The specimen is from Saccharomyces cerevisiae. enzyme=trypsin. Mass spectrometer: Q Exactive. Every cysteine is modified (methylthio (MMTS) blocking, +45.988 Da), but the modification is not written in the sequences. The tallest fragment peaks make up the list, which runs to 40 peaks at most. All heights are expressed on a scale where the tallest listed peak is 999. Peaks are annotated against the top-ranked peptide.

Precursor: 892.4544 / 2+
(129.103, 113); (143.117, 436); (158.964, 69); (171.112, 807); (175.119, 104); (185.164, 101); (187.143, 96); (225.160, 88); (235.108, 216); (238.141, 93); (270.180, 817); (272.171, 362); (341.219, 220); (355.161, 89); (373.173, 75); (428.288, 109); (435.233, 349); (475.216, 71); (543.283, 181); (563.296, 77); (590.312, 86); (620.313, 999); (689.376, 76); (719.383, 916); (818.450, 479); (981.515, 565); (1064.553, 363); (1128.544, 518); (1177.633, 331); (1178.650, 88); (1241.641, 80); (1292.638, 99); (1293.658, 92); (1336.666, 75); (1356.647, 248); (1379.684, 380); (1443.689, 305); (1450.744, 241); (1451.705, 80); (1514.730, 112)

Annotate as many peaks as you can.
y(1): 175.119
y(2): 272.171
y(3): 435.233
y(4): 563.296
y(5): 620.313
y(6): 719.383
y(7): 818.450
y(8): 981.515
y(9): 1128.544
y(10): 1241.641
y(11): 1356.647
y(12): 1443.689
y(13): 1514.730
b(2): 171.112
b(3): 270.180
b(4): 341.219
b(6): 543.283
y(9)-CH4SO: 1064.553
y(10)-CH4SO: 1177.633
y(12)-CH4SO: 1379.684
a(2): 143.117
internal VASD: 373.173

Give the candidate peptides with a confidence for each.
AVVASDIM[+15.9949]YVVGQYPR 99%

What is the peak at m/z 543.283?
m/z: 543.283 | Ion: b(6) | Description: the first 6 residues (AVVASD), charge 1+

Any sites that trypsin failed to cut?
No missed sites.

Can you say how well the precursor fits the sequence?
With a calculated m/z of 892.4560, the error comes to -1.8 ppm.